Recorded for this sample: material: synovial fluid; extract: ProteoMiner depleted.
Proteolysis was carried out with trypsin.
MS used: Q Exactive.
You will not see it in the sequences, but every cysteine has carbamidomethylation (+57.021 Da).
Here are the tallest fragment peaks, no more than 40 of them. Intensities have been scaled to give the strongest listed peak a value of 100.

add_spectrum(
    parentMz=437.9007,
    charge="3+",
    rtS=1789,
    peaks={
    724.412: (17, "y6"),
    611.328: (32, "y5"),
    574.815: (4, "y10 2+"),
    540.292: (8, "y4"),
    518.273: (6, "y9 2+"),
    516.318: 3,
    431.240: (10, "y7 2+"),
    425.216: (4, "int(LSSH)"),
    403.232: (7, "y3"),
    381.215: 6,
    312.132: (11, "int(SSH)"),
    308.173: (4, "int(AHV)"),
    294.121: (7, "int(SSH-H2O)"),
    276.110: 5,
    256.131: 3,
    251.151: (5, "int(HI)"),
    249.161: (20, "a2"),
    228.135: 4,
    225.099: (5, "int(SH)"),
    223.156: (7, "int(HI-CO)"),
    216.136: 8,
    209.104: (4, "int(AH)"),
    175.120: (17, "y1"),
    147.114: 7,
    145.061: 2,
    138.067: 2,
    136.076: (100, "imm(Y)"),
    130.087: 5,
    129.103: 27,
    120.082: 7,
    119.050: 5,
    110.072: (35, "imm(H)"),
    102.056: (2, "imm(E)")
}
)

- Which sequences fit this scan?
  YLSSHIAHVER
Estimated confidence: 0.99

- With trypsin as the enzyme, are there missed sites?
  Missed cleavages: none.

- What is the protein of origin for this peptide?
  Gelsolin (GSN, Q28372), residues 358 to 368.